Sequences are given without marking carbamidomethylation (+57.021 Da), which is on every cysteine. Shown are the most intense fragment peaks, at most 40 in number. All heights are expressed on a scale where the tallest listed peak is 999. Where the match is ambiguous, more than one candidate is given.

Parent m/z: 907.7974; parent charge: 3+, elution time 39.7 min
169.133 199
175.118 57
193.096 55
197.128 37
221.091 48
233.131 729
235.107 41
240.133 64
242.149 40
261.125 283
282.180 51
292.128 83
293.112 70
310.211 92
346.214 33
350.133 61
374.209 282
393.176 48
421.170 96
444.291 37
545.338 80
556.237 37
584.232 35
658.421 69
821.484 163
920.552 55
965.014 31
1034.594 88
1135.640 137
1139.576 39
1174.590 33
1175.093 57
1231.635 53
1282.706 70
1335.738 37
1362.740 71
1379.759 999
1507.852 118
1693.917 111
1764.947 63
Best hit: M(ox)IIAGYEYAGEKPFTNVYLTGLVR
Chance of being right: 99%
Elemental formula: C126H193N29O36S
Bond coverage: 15 of 23
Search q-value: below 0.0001
Protein's organism: Flavobacterium johnsoniae
Order not shown by the fragments: M1-I2, A4-Y8, G10-E11, G21-V23
Ion assignments: 1379.76: y12, 233.13: a2, 261.13: b2, 374.21: b3, 821.48: y7, 1135.64: y10, 1507.85: y13, 1693.92: y15, 421.17: int AGYE, 310.21: b3-CH4SO, 1034.59: y9, 292.13: int AGY, 545.34: y5, 1362.74: y12-NH3, 1282.71: y11, 293.11: int YE, 658.42: y6, 1764.95: y16, 350.13: int GYE, 175.12: y1, 1175.09: y21(2+)+i, 193.10: int GY-CO, 920.55: y8, 221.09: int GY, 235.11: int YA, 242.15: int IAG, 444.29: y4, 197.13: b2-CH4SO, 346.21: a3, 1174.59: y21(2+)

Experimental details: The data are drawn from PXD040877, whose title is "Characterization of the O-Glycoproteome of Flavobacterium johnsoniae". Source species: Flavobacterium johnsoniae UW101. Sample conditions: strain: UW101; material: soluble fraction; extract: SDS-PAGE gel bands, trypsin digest. Cleaved with trypsin. Data acquired on Orbitrap Fusion Lumos.